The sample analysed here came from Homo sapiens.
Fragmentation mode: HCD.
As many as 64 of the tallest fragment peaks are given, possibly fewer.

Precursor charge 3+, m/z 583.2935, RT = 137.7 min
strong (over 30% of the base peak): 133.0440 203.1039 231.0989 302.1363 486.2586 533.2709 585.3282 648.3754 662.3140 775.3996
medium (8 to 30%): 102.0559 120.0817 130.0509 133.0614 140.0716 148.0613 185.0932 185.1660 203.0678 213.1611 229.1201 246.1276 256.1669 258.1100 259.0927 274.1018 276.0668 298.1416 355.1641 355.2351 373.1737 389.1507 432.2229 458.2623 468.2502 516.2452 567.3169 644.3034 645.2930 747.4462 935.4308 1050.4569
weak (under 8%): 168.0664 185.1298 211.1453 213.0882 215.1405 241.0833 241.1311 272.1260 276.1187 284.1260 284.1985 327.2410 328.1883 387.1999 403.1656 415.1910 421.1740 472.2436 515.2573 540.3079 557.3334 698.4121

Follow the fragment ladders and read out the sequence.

The precursor has m/z 583.2935 and charge 3+, which gives a neutral mass of 1746.859 Da.

Start at 19.018 (water plus a proton) and follow the y series from the C-terminus:
y1 148.0613: +129.0435 = E
y2 276.1187: +128.0574 = Q
y3 432.2229: +156.1042 = R
y4 533.2709: +101.0480 = T
y5 662.3140: +129.0431 = E
y6 775.3996: +113.0856 = L/I
y7 935.4308: +160.0312 = C(+57.02)
y8 1050.4569: +115.0261 = D
What is left from the last y ion to MH+: 697.41 = an unread stretch

b series from the N-terminal end, starting value H+ (1.007):
b2 231.0989: +230.0916 = a gap (could be E + T, or M + V, in either order)
b3 302.1363: +71.0374 = A
b4 373.1737: +71.0374 = A
b5 486.2586: +113.0849 = L/I
b6 585.3282: +99.0696 = V
b7 698.4121: +113.0839 = L/I

These singly charged ions give only part of the sequence: [230.0916]AALVLDC(+57.02)LETRQE. L is written for L/I.

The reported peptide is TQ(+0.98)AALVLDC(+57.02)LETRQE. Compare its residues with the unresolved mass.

230.0916 = TQ(+0.98) (calculated 230.090)
Calculated mass 1746.846 Da; observed 1746.859 Da.

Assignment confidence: very strong, 99%
Identified fragments: y1 (148.0613), y2 (276.1187), y3 (432.2229), y4 (533.2709), y5 (662.3140), y6 (775.3996), y7 (935.4308), y8 (1050.4569), b2 (231.0989), b3 (302.1363), b4 (373.1737), b5 (486.2586), b6 (585.3282), b7 (698.4121), y1-H2O (130.0509), y2-H2O (258.1100), y2-NH3 (259.0927), y4-H2O (515.2573), y4-NH3 (516.2452), y5-H2O (644.3034), y5-NH3 (645.2930), b2-H2O (213.0882), b3-H2O (284.1260), b4-H2O (355.1641), b5-H2O (468.2502), b6-H2O (567.3169), a2 (203.1039), a5 (458.2623), a6 (557.3334), internal AL (185.1298), internal LV-CO (185.1660), internal LV (213.1611), internal LD (229.1201), internal AAL (256.1669), internal Q(+0.98)AA (272.1260), internal DC(+57.02) (276.0668), internal ALV (284.1985), internal VLD (328.1883), internal AALV (355.2351), internal ETR (387.1999), internal LDC(+57.02) (389.1507), internal C(+57.02)LE (403.1656), immonium E (102.0559), immonium C(cam) (133.0440)